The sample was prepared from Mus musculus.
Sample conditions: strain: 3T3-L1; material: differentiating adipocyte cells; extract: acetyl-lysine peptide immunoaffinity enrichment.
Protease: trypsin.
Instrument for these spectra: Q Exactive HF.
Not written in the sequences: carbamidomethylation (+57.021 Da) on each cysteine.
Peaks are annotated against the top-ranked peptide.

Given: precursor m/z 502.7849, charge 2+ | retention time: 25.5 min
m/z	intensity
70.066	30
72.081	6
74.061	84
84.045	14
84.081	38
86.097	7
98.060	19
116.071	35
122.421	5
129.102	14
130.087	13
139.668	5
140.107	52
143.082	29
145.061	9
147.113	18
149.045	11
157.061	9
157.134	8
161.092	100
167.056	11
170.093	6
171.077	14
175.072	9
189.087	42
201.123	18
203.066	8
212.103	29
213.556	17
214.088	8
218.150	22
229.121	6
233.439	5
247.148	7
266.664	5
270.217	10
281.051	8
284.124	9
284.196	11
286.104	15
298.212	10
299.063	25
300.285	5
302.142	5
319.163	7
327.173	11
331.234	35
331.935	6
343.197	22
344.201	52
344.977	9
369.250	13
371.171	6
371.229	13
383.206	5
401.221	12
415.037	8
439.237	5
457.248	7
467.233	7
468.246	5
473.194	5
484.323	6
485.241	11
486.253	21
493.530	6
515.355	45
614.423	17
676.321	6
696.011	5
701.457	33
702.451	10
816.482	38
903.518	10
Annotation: 147.113 is y1 +K | 218.150 is y2 +A | 331.234 is y3 +L | 515.355 is y4 +K(prop) | 614.423 is y5 +V | 701.457 is y6 +S | 816.482 is y7 +D | 903.518 is y8 +S | 189.087 is b2 +TS | 129.102 is y1-H2O | 130.087 is y1-NH3 | 201.123 is y2-NH3 | 171.077 is b2-H2O | 286.104 is b3-H2O | 74.061 is a1 | 161.092 is a2 | 175.072 is SD-CO internal | 203.066 is SD internal | 270.217 is K(prop)L-CO internal | 284.196 is VK(prop) internal | 298.212 is K(prop)L internal | 369.250 is K(prop)LA internal | 371.229 is SVK(prop) internal | 486.253 is DSVK(prop) internal | 72.081 is immonium V | 84.081 is immonium K-NH3 | 86.097 is immonium L/I
Ranked matches: {"TSDSVK(prop)LAK": "90%"}
PTMs: propionylation on K6 | Formula: C43H77N11O16 | Calculated monoisotopic mass: 1003.5550 Da | Share of listed intensity explained: 53% | Backbone bonds with an ion: 8 of 8 | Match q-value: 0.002 | Cleavage: one end was not made by the enzyme | Order not shown by the fragments: none